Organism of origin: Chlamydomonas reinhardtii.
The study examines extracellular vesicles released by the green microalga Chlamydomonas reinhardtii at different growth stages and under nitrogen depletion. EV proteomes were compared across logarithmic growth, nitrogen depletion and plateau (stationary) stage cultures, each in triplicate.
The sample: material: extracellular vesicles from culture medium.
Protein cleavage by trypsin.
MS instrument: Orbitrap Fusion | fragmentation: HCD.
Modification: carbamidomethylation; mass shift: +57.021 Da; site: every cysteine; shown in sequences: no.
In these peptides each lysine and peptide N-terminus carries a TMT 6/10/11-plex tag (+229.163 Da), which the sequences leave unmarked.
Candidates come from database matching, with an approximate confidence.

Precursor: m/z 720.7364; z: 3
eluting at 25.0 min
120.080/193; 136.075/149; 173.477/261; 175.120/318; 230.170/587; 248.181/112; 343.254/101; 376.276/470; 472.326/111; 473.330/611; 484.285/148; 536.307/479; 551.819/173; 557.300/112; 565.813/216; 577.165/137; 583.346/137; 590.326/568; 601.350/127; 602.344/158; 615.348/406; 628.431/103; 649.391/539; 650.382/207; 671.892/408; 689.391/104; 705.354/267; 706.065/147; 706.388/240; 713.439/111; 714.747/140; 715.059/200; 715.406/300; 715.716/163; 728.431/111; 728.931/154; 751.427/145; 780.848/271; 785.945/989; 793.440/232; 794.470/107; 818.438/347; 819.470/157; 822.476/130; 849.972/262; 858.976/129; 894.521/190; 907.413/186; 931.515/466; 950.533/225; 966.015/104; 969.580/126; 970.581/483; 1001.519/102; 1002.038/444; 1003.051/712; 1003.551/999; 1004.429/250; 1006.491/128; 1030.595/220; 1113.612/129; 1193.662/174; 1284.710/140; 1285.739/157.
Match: VDRPAAQYVLLDQVTSR (near certain)
Mods: only the fixed ones; Intensity explained: 41%; Bond coverage: 9 of 16; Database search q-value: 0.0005; Organism: Chlamydomonas reinhardtii
Peak annotations:
* 136.075 = Y immonium
* 175.120 = y1+
* 230.170 = whole tag
* 484.285 = b7++
* 557.300 = b8-NH3++
* 565.813 = b8++
* 583.346 = b3-NH3+
* 590.326 = y5+
* 615.348 = b9++
* 671.892 = b10++
* 705.354 = y6+
* 715.059 = prec-NH3+++
* 728.431 = b11++
* 728.931 = b11++ isotope
* 751.427 = b5-NH3+
* 785.945 = b12++
* 818.438 = y7+
* 822.476 = b6-NH3+
* 849.972 = b13++
* 858.976 = y15++
* 931.515 = y8+
* 950.533 = b7-NH3+
* 1030.595 = y9+
* 1193.662 = y10+